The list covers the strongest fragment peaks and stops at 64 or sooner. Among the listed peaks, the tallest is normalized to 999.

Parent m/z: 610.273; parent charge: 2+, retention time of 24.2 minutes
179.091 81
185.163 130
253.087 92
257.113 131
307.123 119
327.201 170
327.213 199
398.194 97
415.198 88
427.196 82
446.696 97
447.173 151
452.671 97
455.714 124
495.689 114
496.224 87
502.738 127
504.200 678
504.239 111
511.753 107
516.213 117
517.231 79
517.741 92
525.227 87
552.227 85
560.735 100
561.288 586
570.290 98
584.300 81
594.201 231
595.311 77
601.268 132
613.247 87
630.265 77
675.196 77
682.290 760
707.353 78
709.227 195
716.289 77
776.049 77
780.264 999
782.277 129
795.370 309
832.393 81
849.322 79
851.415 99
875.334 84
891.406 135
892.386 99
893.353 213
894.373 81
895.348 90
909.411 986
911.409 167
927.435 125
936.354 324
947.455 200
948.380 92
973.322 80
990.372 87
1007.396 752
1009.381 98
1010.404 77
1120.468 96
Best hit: VINLADS(+79.97)HDR
Probability correct: 0.99
Modifications: phosphorylation on S7
Calculated monoisotopic mass: 1218.5394 Da
Matched intensity: 64%
Source protein: Transformation/transcription domain-associated protein (TRRAP, Q9Y4A5)
Taxon: Homo sapiens
Residues whose order the peaks leave open: S7-R10
Peak assignments:
780.26 y6
909.41 y8-H3PO4
682.29 y6-H3PO4
1007.40 y8
504.20 y8²⁺
561.29 parent-H3PO4²⁺
795.37 y7-H3PO4
594.20 y4
893.35 y7
947.46 b9-H3PO4
709.23 y5
327.20 b3
447.17 y7²⁺
601.27 parent-H2O²⁺
185.16 a2
495.69 y8-NH3²⁺
511.75 y9-H3PO4²⁺
560.74 y9²⁺
398.19 y7-H3PO4²⁺
1120.47 y9
990.37 y8-NH3
496.22 y4-H3PO4
552.23 y9-NH3²⁺
875.33 y7-H2O

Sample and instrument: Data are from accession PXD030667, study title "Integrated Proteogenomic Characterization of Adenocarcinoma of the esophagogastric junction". Organism of origin: Homo sapiens. Peptides were generated by digestion with trypsin. The experiment used autoflex as its mass spectrometer.